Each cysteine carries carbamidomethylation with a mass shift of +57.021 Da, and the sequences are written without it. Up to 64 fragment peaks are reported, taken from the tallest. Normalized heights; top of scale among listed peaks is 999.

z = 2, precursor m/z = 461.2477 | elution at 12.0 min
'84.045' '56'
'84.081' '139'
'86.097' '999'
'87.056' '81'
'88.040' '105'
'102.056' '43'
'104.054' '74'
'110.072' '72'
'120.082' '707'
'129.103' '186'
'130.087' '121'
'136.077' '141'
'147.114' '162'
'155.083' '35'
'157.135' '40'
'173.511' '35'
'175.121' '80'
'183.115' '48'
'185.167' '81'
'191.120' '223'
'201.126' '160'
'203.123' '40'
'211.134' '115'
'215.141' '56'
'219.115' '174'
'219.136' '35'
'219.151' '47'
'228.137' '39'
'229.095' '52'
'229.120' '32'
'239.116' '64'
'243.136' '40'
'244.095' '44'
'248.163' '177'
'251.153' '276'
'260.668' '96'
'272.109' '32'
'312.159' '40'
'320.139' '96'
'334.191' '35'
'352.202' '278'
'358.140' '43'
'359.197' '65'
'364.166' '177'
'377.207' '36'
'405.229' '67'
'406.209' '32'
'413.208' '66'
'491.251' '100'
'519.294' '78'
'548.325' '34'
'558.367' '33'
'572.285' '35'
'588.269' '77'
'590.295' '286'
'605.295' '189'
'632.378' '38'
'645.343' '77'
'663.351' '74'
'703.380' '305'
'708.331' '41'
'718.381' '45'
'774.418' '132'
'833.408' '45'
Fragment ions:
  175.121 y1
  590.295 y5
  703.380 y6
  774.418 y7
  219.115 b2
  572.285 y5-H2O
  191.120 a2
  84.045 immonium E-H2O
  86.097 immonium L/I
  87.056 immonium N
  102.056 immonium E
  120.082 immonium F
Candidate: FAIENATR
Match confidence: very high
Formula: C40H64N12O13; Precursor mass error: +10.0 ppm; Matched intensity: 42%; Backbone bonds with an ion: 4 of 7; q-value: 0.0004; Protein: Pre-rRNA-processing protein PNO1 (PNO1, Q99216); Observed mass: 920.481 Da; Order not shown by the fragments: E4-T7

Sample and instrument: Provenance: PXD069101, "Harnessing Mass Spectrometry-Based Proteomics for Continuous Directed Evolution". The biological material was derived from Saccharomyces cerevisiae. Experimental condition: method: nano C18 LC, Orbitrap Fusion DDA, label-free. Peptides were generated by digestion with trypsin. MS2 fragmentation method: HCD.